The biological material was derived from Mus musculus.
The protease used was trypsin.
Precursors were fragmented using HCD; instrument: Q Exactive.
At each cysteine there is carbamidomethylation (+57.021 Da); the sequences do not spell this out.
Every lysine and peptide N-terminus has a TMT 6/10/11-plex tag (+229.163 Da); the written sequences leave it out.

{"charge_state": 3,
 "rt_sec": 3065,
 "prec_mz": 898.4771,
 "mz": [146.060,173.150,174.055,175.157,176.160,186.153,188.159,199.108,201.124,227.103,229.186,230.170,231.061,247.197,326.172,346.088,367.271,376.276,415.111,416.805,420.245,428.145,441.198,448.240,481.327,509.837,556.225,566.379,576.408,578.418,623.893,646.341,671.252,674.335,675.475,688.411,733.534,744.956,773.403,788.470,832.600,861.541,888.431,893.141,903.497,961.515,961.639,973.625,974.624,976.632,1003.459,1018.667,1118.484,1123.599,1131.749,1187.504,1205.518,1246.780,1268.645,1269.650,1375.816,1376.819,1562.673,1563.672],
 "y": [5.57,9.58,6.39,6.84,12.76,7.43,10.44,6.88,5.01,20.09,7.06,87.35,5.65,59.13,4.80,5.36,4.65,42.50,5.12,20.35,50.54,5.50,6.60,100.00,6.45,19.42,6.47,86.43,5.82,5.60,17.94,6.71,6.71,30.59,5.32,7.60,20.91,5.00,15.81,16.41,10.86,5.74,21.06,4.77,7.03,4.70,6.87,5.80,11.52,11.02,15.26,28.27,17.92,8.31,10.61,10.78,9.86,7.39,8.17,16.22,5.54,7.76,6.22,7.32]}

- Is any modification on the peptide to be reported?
  Yes, dioxidation on W1.

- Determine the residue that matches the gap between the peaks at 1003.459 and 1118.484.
  Here the gap is 115.025, a match for aspartate (D) with its residue mass of 115.027.

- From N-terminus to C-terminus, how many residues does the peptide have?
  17 amino acid residues.

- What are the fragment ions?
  [(448.240, "b1"), (230.170, "cleaved tag"), (566.379, "y6++"), (420.245, "a1"), (376.276, "y1"), (674.335, "b3"), (1018.667, "y5"), (888.431, "b5"), (733.534, "y2"), (416.805, "y3++"), (227.103, "internal PE"), (509.837, "y5++"), (623.893, "y7++"), (1118.484, "b7"), (788.470, "y10++"), (773.403, "b4"), (1003.459, "b6"), (832.600, "y3"), (1187.504, "b8-H2O"), (1131.749, "y6"), (1205.518, "b8"), (1123.599, "y16++"), (1376.819, "y8 iso1"), (688.411, "y8++"), (1246.780, "y7"), (1563.672, "b11 iso1"), (903.497, "y12++"), (199.108, "internal PE-CO"), (961.639, "y4"), (671.252, "internal PEVDDD"), (646.341, "a3"), (441.198, "internal PEVD"), (556.225, "internal PEVDD"), (481.327, "y4++"), (1562.673, "b11"), (231.061, "internal DD"), (1375.816, "y8"), (346.088, "internal DDD"), (201.124, "internal SI"), (744.956, "y9++"), (326.172, "internal PEV"), (367.271, "y2++")]

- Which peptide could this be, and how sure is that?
  W[+31.9898]PEVDDDSIEDLGEVKK
Confidence: fairly high, 90%
Other contenders: n/a

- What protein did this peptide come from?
  Density-regulated protein (Denr, Q9CQJ6), residues 182 to 198.

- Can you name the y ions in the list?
  y1, y2, y3, y4, y5, y6, y7, y8, y9, y10, y12 and y16.

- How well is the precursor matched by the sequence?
  We calculate m/z 898.4757, so the error is +1.6 ppm.

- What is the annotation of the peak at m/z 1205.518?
  The peak at m/z 1205.518 is assigned to b8, which represents the first 8 residues (WPEVDDDS), charge 1+.